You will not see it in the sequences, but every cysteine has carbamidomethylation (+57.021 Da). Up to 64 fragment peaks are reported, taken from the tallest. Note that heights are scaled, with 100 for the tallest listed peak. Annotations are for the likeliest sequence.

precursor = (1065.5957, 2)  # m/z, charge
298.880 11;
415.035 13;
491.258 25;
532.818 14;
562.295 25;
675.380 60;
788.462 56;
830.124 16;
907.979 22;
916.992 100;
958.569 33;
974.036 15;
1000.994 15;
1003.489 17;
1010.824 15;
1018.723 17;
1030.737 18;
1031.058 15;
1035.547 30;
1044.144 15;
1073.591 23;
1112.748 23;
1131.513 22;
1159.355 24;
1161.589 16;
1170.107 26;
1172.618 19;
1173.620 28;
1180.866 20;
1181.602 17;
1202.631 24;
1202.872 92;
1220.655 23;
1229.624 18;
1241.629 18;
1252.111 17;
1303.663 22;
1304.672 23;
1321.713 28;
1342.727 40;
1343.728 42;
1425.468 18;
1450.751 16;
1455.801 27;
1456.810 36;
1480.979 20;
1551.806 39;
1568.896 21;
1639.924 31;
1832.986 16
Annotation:
491.258 → y4
562.295 → y5
675.380 → y6
788.462 → y7
958.569 → y9
1073.591 → y10
1220.655 → y11
1321.713 → y12
1450.751 → y13
1551.806 → y14
1832.986 → y17
916.992 → y17(2+)
1172.618 → b11
1342.727 → b13
1455.801 → b14
1568.896 → b15
1639.924 → b16
1304.672 → y12-NH3
907.979 → y17-H2O(2+)
1343.728 → b13 isotope
1456.810 → b14 isotope
Possible sequences:
1) ALLPAITETFDGIILANTTR: 0.99
Molecular formula: C96H160N24O30 | Theoretical neutral mass: 2129.1732 Da | Precursor error: +1.7 ppm | Bonds covered: 11 of 19

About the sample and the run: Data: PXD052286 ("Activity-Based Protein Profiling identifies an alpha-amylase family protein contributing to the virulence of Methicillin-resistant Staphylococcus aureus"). Species sampled: Staphylococcus aureus. The sample: strain: USA300 JE2; material: cells; medium: tryptic soy agar with 100 mM MgCl2; time: 24 h growth; extract: streptavidin enrichment of probe-labelled proteins. The proteins had been digested by trypsin. Spectra were recorded on LTQ Orbitrap using CID fragmentation.